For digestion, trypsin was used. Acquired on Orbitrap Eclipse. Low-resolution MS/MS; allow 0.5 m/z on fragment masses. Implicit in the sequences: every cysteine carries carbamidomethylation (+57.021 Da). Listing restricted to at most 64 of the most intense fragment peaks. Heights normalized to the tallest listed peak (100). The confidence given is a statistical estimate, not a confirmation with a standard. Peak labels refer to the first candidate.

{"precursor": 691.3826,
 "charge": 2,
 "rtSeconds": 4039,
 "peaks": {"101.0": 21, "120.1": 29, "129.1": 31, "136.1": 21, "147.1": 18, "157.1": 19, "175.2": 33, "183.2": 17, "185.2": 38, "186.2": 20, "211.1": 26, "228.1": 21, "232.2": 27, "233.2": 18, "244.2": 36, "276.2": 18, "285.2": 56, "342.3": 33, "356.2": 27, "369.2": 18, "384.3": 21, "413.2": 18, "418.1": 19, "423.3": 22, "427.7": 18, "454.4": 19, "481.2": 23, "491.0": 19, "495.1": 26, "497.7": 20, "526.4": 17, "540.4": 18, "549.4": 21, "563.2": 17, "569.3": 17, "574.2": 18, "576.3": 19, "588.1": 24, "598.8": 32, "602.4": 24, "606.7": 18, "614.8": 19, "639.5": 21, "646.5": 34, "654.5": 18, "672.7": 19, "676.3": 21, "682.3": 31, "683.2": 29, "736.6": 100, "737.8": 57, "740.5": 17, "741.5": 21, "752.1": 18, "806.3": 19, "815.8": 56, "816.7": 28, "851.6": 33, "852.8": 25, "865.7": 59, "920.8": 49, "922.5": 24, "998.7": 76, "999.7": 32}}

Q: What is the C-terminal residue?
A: Arginine, symbol R.

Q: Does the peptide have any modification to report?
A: No modification to report.

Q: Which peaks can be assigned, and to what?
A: 120.1 -> immonium F, 175.2 -> y1, 276.2 -> y2, 285.2 -> b3, 384.3 -> b4, 413.2 -> y3, 526.4 -> y4, 549.4 -> y9(2+), 606.7 -> y10(2+), 639.5 -> y5, 646.5 -> b6, 682.3 -> p-H2O(2+), 736.6 -> y6, 851.6 -> y7, 998.7 -> y8, 999.7 -> y8+i

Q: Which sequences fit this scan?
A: IGNVFDPLLHTR
Conf.: 99%

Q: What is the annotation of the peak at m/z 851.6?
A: Peak m/z 851.6 -> y7: the last 7 residues (DPLLHTR), charge 1+.

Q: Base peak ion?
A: The ion y6 gives the peak at m/z 736.6; it corresponds to the last 6 residues (PLLHTR), charge 1+.

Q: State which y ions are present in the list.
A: y1, y2, y3, y4, y5, y6, y7, y8, y9 and y10.

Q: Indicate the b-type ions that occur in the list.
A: b3, b4 and b6.